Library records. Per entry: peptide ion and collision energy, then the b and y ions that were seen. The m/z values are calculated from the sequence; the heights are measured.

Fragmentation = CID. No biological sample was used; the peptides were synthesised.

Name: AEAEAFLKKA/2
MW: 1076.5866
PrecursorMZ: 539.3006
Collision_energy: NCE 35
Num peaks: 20
201.087 382 b2
218.150 201 y2
272.124 171 b3
339.221 53 y6^2
346.245 110 y3
401.167 94 b4
403.742 85 y7^2
439.261 999 y8^2
459.329 161 y4
472.204 108 b5
503.782 485 y9^2
606.397 241 y5
619.272 82 b6
677.434 330 y6
732.356 261 b7
806.477 196 y7
860.451 186 b8
877.514 342 y8
988.546 14 b9
1006.557 4 y9

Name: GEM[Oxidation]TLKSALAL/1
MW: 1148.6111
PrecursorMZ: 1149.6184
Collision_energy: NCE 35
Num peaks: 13
334.107 12 b3
435.154 31 b4
474.292 2 y5
548.238 169 b5
602.387 118 y6
676.333 86 b6
715.471 36 y7
763.365 167 b7
816.519 164 y8
834.403 289 b8
947.487 838 b9
963.554 77 y9
1018.524 999 b10

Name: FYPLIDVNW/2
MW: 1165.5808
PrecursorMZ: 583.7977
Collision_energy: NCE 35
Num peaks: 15
205.097 59 y1
311.139 55 b2
319.140 165 y2
408.192 11 b3
418.208 109 y3
521.276 88 b4
533.235 859 y4
634.360 999 b5
646.320 86 y5
749.387 114 b6
759.404 7 y6
848.455 148 b7
856.456 83 y7
962.498 77 b8
1019.520 2 y8

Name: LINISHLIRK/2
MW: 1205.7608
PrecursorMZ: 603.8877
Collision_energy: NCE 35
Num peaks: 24
227.175 140 b2
303.214 356 y2
333.724 22 y5^2
341.218 428 b3
377.240 73 y6^2
396.242 3 b7^2
416.298 201 y3
433.782 52 y7^2
452.784 30 b8^2
454.302 100 b4
490.804 999 y8^2
529.382 249 y4
530.835 449 b9^2
541.334 161 b5
547.346 360 y9^2
666.441 344 y5
678.393 100 b6
753.473 903 y6
791.477 193 b7
866.557 260 y7
904.561 217 b8
980.600 403 y8
1060.663 114 b9
1093.684 12 y9

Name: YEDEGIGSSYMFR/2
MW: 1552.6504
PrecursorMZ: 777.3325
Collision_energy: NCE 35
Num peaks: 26
293.113 64 b2
322.187 38 y2
408.140 93 b3
424.192 4 y7^2
453.228 61 y3
509.245 15 y9^2
537.183 65 b4
594.204 38 b5
616.291 77 y4
631.280 41 y11^2
695.801 10 y12^2
703.323 114 y5
707.288 282 b6
764.310 48 b7
790.355 145 y6
847.377 999 y7
851.342 34 b8
938.374 26 b9
960.461 107 y8
1017.482 233 y9
1101.437 20 b10
1146.525 71 y10
1232.478 24 b11
1261.552 170 y11
1379.546 19 b12
1390.594 8 y12

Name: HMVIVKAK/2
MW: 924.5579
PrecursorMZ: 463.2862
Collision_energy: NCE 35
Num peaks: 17
147.113 72 y1
218.150 39 y2
223.160 29 y4^2
241.133 13 b4^2
269.107 14 b2
329.237 15 y6^2
346.245 197 y3
354.715 68 b6^2
368.175 11 b3
390.233 53 b7^2
445.313 302 y4
558.397 26 y5
580.328 999 b5
657.466 27 y6
708.423 139 b6
779.460 112 b7
788.506 14 y7

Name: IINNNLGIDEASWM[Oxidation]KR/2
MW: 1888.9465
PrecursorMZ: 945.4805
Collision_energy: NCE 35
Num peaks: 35
303.214 19 y2
341.218 29 b3
450.249 88 y3
455.261 42 b4
519.737 7 y8^2
569.304 143 b5
576.279 13 y9^2
604.790 16 y10^2
636.329 113 y4
661.332 26 y11^2
682.388 149 b6
718.354 83 y12^2
723.361 328 y5
739.410 67 b7
775.375 202 y13^2
794.398 303 y6
832.396 852 y14^2
852.494 106 b8
858.425 25 b15^2
888.939 225 y15^2
923.440 912 y7
967.521 189 b9
1038.467 599 y8
1096.563 33 b10
1151.551 180 y9
1167.600 33 b11
1208.573 999 y10
1254.632 22 b12
1321.657 276 y11
1435.700 86 y12
1440.712 21 b13
1549.743 36 y13
1587.747 14 b14
1663.786 37 y14
1715.842 49 b15

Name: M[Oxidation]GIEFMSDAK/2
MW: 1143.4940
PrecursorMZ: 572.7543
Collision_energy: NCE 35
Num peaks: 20
205.064 126 b2
218.150 84 y2
276.128 6 y5^2
318.148 366 b3
333.177 34 y3
414.184 15 y7^2
420.209 130 y4
447.191 122 b4
470.726 19 y8^2
499.237 19 y9^2
551.249 197 y5
594.259 38 b5
698.318 361 y6
725.300 60 b6
812.332 23 b7
827.360 999 y7
927.359 139 b8
940.444 91 y8
997.466 68 y9
998.396 70 b9

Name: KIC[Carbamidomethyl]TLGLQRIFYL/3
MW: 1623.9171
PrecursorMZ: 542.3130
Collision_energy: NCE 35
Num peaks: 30
242.186 2 b2
252.136 1 b4^2
295.165 325 y2
308.678 2 b5^2
337.189 4 b6^2
356.213 2 y5^2
393.731 27 b7^2
402.217 5 b3
420.242 16 y6^2
442.234 94 y3
457.760 13 b8^2
476.784 49 y7^2
503.265 5 b4
505.295 16 y8^2
535.811 11 b9^2
555.318 35 y4
561.837 3 y9^2
592.353 279 b10^2
612.361 5 y10^2
616.349 11 b5
665.887 999 b11^2
673.370 31 b6
692.376 5 y11^2
711.419 26 y5
747.419 910 b12^2
786.454 12 b7
839.477 46 y6
914.513 1 b8
952.561 18 y7
1009.583 4 y8

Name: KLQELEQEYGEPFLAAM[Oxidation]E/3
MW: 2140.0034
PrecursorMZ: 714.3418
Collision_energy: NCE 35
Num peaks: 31
242.186 31 b2
250.147 12 b4^2
295.096 111 y2
366.133 109 y3
370.245 22 b3
371.211 47 b6^2
435.240 58 b7^2
437.170 92 y4
499.287 62 b4
550.254 110 y5
581.293 231 b9^2
609.804 147 b10^2
612.372 150 b5
674.325 999 b11^2
697.323 300 y6
741.414 142 b6
794.375 674 y7
796.386 180 b13^2
852.928 133 b14^2
869.473 75 b7
888.446 453 b15^2
923.418 331 y8
923.965 331 b16^2
980.439 251 y9
997.482 850 b17^2
998.515 309 b8
1143.503 48 y10
1161.579 39 b9
1218.600 21 b10
1272.545 13 y11
1347.643 66 b11

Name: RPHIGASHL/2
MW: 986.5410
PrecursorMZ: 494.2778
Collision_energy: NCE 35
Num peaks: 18
214.119 10 y4^2
254.161 379 b2
269.161 88 y2
299.171 18 y6^2
356.193 50 y3
360.201 29 b7^2
391.220 34 b3
416.227 645 y8^2
427.230 42 y4
428.730 999 b8^2
504.304 69 b4
561.326 46 b5
597.336 45 y6
632.363 185 b6
719.395 171 b7
734.394 279 y7
831.447 33 y8
856.454 46 b8

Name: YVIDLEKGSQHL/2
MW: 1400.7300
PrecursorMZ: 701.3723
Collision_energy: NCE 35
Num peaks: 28
263.139 128 b2
269.161 54 y2
335.188 23 y6^2
376.223 55 b3
397.219 8 y3
431.239 14 b7^2
456.251 104 y8^2
484.251 59 y4
491.250 106 b4
503.266 24 b9^2
513.764 108 y9^2
541.273 195 y5
567.295 33 b10^2
570.306 999 y10^2
604.334 173 b5
635.825 644 b11^2
669.368 619 y6
733.377 53 b6
798.410 163 y7
861.472 39 b7
911.495 145 y8
918.493 9 b8
1005.525 14 b9
1026.521 164 y9
1133.584 113 b10
1139.605 149 y10
1238.674 7 y11
1270.643 14 b11

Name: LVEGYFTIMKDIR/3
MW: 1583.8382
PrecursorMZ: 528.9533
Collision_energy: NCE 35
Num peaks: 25
175.119 6 y1
213.160 77 b2
266.166 1 y4^2
288.203 84 y2
342.202 17 b3
399.224 7 b4
403.230 4 y3
438.752 8 y7^2
512.286 27 y8^2
562.287 10 b5
591.815 5 b10^2
593.818 20 y9^2
622.329 115 y10^2
649.328 66 b11^2
662.365 10 y5
686.850 999 y11^2
705.870 3 b12^2
709.356 1 b6
736.384 63 y12^2
775.449 1 y6
810.403 3 b7
876.497 1 y7
923.487 1 b8
1054.528 1 b9
1186.629 1 y9

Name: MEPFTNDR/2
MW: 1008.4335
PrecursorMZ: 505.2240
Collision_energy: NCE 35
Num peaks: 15
175.119 15 y1
261.090 289 b2
290.146 3 y2
326.656 1 y5^2
358.143 9 b3
375.182 999 y6^2
404.189 12 y3
439.704 14 y7^2
505.212 1 b4
505.237 1 y4
606.259 5 b5
652.305 18 y5
749.358 748 y6
835.329 7 b7
878.400 15 y7